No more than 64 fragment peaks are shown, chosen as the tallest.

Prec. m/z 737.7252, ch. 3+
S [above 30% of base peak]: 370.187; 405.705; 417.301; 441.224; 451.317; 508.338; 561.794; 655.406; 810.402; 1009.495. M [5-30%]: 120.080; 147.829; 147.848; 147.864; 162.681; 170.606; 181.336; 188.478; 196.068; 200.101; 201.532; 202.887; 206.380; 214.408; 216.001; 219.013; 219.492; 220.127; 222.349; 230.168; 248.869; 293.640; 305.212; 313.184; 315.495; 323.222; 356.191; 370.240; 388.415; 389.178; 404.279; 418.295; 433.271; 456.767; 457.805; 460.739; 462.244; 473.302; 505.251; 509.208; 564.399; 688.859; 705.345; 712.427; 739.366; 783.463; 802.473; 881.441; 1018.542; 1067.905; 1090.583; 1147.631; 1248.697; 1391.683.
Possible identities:
1. (+304.21)-VS(+79.97)PAAAQLADTFFGK(+304.21) [99%]
Formula: C86[13C]14H158N19[15N]4O30P | Monoisotopic mass: 2210.1634 Da | Error: -4.3 ppm | Matched intensity: 46% | Bonds covered: 10 of 14 | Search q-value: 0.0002 | Neutral mass: 2210.154 Da | Residues the ladder does not order: S2-A4, L8-A9, D10-T11
Peaks accounted for:
* 120.08 = immonium F
* 200.10 = int. AQ
* 305.21 = tag ion
* 313.18 = int. AQL
* 404.28 = b1
* 451.32 = y1
* 473.30 = b2-H3PO4
* 508.34 = y2
* 655.41 = y3
* 712.43 = b5-H3PO4
* 739.37 = b4
* 783.46 = b6-H3PO4
* 802.47 = y4
* 810.40 = b5
* 881.44 = b6
* 1009.50 = b7
* 1018.54 = y6
* 1391.68 = b11-H2O

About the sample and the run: Sample conditions: fraction: 5. Proteolytic enzyme: trypsin. Fragmentation type: HCD.